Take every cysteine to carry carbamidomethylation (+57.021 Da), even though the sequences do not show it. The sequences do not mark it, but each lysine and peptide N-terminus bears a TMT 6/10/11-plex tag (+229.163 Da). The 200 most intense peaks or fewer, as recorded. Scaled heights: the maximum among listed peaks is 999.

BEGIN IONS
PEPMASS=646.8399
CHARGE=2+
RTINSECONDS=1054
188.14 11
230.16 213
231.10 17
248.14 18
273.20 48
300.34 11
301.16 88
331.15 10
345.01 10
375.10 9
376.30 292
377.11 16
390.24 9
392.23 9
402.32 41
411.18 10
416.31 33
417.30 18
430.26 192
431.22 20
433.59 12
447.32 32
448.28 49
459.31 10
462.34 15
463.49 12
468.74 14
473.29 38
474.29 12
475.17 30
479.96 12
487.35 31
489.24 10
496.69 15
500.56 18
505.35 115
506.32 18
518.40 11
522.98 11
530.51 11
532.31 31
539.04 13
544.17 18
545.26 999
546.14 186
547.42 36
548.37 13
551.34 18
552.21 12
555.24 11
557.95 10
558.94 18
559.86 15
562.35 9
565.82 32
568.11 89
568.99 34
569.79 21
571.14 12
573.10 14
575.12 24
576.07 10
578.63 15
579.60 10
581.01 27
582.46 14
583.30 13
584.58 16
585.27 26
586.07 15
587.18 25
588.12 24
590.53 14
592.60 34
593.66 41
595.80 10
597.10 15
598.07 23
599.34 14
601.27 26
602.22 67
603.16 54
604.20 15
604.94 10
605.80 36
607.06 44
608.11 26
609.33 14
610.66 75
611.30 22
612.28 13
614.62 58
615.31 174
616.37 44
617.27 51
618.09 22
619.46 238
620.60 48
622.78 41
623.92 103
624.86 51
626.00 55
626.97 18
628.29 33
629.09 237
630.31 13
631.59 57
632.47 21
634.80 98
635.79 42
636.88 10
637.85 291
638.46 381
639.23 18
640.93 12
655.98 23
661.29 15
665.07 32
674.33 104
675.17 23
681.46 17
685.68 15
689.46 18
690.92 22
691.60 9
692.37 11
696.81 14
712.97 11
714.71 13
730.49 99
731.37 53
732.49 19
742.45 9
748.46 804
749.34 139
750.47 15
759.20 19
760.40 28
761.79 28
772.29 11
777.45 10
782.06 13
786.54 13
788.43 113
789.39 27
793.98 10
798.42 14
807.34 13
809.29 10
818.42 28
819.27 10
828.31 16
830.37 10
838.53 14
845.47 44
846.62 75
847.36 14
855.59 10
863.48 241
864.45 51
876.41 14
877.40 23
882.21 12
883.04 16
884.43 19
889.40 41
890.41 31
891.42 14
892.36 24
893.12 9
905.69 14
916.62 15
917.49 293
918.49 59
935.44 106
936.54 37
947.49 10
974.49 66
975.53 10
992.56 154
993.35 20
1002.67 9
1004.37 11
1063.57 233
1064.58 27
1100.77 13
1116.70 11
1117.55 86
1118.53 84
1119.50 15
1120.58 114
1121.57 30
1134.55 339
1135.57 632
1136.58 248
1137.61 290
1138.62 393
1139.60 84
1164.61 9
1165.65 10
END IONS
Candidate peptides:
1. AEDENEK: 99%
Formula: C48[13C]8H91N11[15N]2O21
Precursor mass error: -0.7 ppm
Backbone bonds with an ion: 6 of 6
Organism: Mus musculus
Observed mass: 1291.665 Da
Annotation: a1 (273.20), b1 (301.16), y1 (376.30), y1+i (377.11), a2 (402.32), b2 (430.26), b2+i (431.22), y2-H2O (487.35), y2 (505.35), y2+i (506.32), b3 (545.26), b3+i (546.14), y3 (619.46), y3+i (620.60), prec-H2O²⁺ (637.85), b4 (674.33), b4+i (675.17), y4-H2O (730.49), y4 (748.46), y4+i (749.34), a5 (760.40), b5 (788.43), b5+i (789.39), y5-H2O (845.47), y5 (863.48), y5+i (864.45), b6 (917.49), b6+i (918.49), y6-H2O (974.49), y6-H2O+i (975.53), y6 (992.56)

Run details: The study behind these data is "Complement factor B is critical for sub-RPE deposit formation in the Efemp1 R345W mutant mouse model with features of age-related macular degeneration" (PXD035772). Taxon: Mus musculus. The digest was prepared with trypsin. Instrument: Orbitrap Fusion Lumos (fragmentation by CID). Expect fragment mass errors of up to 0.5 m/z.